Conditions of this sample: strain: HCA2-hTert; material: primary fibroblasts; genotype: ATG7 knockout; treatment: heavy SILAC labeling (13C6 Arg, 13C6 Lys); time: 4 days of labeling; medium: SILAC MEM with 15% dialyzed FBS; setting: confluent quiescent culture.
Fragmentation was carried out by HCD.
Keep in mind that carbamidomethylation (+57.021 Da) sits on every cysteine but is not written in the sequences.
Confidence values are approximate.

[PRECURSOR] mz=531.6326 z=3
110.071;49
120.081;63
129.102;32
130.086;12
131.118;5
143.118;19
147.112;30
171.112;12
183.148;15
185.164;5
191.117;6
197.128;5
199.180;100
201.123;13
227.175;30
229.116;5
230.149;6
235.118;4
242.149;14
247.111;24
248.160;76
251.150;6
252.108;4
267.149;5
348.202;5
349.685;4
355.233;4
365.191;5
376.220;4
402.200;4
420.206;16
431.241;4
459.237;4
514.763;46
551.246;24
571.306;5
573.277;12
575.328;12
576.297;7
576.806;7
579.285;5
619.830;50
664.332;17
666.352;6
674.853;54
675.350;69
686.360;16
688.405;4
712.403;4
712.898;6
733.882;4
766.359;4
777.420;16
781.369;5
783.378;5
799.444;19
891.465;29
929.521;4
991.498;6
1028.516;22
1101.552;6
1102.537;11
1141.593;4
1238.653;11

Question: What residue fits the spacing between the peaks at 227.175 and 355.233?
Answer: A difference of 128.058 is observed; it matches glutamine (Q), residue mass 128.059.

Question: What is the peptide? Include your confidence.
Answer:
#1 ILQPIHNLLMGDTK: 0.99

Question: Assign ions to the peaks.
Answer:
147.112	y1
248.160	y2
420.206	y4
551.246	y5
664.332	y6
777.420	y7
891.465	y8
1028.516	y9
514.763	y9^2
1141.593	y10
571.306	y10^2
1238.653	y11
619.830	y11^2
227.175	b2
355.233	b3
129.102	y1-18
130.086	y1-17
230.149	y2-18
402.200	y4-18
674.853	y12-18^2
675.350	y12-17^2
799.444	b7-17
199.180	a2
242.149	internal-LQ
251.150	internal-IH
252.108	internal-HN
348.202	internal-PIH
365.191	internal-IHN
575.328	internal-PIHNL
110.071	imm. H

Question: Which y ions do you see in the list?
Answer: y1, y2, y4, y5, y6, y7, y8, y9, y10 and y11.

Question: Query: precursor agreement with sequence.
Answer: m/z calculated: 531.6325. Resulting error: +0.2 ppm.

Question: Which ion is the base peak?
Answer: Peak at m/z 199.180, assigned a2: the first 2 residues (IL), charge 1+, minus CO.